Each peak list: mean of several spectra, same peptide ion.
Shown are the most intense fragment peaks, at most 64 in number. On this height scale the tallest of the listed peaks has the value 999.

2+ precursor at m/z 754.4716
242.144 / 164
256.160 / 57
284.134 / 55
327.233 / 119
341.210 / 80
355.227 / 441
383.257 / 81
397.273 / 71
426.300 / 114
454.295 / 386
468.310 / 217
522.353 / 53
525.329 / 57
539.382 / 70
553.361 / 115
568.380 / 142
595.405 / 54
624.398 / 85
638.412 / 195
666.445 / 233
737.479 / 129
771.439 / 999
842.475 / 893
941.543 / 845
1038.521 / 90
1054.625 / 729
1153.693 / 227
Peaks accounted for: 771.439 [y7]; 842.475 [y8]; 941.543 [y9]; 1054.625 [y10]; 1153.693 [y11]; 242.144 [b3]; 355.227 [b4]; 454.295 [b5]; 666.445 [b7]; 737.479 [b8]; 327.233 [a4]; 426.300 [a5]; 256.160 [int(AAL)]; 383.257 [int(VLVA)]; 397.273 [int(ALVL)]
Candidates: {"VAALVLVAPAIFAPR": "good, 90%"}
Theoretical neutral mass: 1506.9286 Da
Matched intensity: 82%
Bonds covered: 6 of 14

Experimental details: Organism(s): Zea mays. Fragment ions were generated by CID.